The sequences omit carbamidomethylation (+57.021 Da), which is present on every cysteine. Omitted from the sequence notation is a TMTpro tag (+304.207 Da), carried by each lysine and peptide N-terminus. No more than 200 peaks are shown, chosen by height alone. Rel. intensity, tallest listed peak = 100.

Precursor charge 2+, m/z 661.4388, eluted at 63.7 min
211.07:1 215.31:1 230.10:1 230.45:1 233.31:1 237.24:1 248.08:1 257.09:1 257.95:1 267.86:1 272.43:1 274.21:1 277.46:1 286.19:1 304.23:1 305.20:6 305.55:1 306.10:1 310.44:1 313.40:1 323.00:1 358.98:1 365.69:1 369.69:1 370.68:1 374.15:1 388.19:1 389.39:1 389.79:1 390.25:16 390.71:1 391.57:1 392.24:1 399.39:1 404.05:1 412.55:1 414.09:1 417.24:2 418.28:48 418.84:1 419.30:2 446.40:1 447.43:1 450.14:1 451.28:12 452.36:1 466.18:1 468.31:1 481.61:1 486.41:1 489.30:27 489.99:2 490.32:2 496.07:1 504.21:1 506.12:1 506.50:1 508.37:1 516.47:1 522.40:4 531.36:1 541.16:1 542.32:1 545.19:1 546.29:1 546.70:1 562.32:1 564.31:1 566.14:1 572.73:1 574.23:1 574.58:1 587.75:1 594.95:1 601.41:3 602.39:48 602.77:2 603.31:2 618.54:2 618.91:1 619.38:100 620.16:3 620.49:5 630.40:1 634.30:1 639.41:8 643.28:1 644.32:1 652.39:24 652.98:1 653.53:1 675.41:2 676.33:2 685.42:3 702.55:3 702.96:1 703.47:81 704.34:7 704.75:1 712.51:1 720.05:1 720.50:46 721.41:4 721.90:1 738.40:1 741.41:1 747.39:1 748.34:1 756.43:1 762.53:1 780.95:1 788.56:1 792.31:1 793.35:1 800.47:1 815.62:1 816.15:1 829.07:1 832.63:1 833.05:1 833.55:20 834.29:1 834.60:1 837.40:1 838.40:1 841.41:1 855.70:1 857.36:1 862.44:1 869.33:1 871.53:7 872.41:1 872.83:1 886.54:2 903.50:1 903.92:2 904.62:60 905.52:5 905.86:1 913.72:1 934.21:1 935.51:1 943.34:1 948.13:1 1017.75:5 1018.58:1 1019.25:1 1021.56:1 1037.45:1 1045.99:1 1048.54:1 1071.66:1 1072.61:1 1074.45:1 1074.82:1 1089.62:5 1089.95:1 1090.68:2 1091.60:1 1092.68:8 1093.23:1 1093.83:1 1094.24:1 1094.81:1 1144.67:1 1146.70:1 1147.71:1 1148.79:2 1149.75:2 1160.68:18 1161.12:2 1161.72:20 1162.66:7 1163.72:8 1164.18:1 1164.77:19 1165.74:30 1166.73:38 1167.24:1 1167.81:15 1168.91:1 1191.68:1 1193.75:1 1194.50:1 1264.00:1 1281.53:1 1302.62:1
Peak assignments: 451.28 y1, 522.40 y2, 619.38 y3, 720.50 y4, 833.55 y5, 417.24 y5++, 904.62 y6, 418.28 b1, 489.30 b2, 602.39 b3, 703.47 b4, 871.53 b6, 601.41 y3-H2O, 702.55 y4-H2O, 685.42 b4-H2O, 390.25 a1, 675.41 a4, 652.39 parent-H2O++, 452.36 y1 isotope, 704.34 b4 isotope, 721.41 y4 isotope, 872.41 b6 isotope, 905.52 y6 isotope
Proposed sequence: IALTPAK
Match probability: 99%
Lower-ranked matches: none
Molecular formula: C49[13C]14H110N10[15N]4O15
Calculated monoisotopic mass: 1320.8626 Da
Error: +0.3 ppm
Bonds covered: 6 of 6
Observed mass: 1320.863 Da

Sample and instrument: The biological source of the sample is Streptomyces formicae. Recorded for this sample: material: whole-cell biomass; medium: SFM agar; time: 5 days growth. Enzyme used for proteolysis: trypsin. Acquired on Orbitrap Eclipse with CID. Fragments were measured at unit resolution, so match them within 0.5 m/z.